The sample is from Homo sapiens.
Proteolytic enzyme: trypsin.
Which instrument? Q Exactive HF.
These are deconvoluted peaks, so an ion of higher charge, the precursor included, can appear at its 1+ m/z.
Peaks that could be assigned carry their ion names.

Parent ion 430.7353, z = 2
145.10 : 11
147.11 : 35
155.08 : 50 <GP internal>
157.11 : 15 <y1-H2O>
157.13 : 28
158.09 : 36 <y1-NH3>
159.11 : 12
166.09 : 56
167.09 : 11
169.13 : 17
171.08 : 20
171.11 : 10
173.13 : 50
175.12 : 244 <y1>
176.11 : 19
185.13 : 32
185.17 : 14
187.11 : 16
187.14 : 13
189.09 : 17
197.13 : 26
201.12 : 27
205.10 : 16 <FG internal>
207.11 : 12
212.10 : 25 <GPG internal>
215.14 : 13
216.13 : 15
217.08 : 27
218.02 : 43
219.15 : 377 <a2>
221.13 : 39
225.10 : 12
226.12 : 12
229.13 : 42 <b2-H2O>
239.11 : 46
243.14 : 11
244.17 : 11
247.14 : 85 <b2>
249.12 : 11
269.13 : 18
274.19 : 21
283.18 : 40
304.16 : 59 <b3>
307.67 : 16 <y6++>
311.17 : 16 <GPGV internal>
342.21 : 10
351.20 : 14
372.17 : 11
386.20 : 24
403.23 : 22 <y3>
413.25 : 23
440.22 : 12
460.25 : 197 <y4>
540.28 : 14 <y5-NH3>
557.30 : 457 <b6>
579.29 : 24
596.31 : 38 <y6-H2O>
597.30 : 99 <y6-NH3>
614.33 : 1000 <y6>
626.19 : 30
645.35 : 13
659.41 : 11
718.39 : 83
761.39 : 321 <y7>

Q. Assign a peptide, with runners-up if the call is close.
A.
1. VFGPGVER (99%)

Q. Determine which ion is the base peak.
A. m/z 614.33, ion y6, the last 6 residues (GPGVER), charge 1+.

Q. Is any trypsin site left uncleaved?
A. Zero.